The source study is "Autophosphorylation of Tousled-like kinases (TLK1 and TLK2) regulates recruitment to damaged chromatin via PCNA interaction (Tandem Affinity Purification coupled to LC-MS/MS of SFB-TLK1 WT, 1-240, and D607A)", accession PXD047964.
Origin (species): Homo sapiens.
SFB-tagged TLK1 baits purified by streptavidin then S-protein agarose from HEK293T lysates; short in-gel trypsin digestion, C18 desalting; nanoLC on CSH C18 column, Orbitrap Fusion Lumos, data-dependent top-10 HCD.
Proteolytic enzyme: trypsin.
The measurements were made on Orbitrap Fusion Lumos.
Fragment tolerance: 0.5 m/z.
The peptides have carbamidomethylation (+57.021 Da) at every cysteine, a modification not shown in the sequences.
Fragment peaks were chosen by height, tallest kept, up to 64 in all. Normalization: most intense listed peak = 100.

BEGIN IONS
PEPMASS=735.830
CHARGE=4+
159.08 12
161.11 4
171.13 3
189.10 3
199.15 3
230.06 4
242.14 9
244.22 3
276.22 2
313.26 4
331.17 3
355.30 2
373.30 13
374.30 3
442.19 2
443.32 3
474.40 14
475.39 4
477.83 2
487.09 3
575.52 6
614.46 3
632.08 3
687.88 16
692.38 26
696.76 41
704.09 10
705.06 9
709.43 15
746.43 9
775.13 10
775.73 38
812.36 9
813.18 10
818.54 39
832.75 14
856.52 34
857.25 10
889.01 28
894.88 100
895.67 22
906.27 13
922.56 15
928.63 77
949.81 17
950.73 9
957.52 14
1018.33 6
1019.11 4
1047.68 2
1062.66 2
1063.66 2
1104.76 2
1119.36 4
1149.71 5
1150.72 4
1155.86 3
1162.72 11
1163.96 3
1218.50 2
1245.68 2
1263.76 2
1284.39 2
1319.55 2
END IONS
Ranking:
1) ASTNN(deam)ESSNHSFGSLGSLSDKESETPEK	15%
2) ASTNNESSN(deam)HSFGSLGSLSDKESETPEK	15%
These differ only in where the modification sits.
Explained peaks (first sequence): 159.08 -> b2; 242.14 -> b3-H2O; 276.22 -> y2; 355.30 -> y3-H2O; 373.30 -> y3; 474.40 -> y4 or y8++; 575.52 -> y10++; 632.08 -> y11++; 704.09 -> y13++; 746.43 -> y21+++; 775.13 -> y22+++ or b8-NH3; 832.75 -> y16++; 856.52 -> y24+++; 894.88 -> y25+++; 906.27 -> b9 or y17++; 949.81 -> y18++; 957.52 -> y27+++; 1018.33 -> y19++; 1062.66 -> y9; 1063.66 -> y9 isotope; 1149.71 -> y10; 1150.72 -> y10 isotope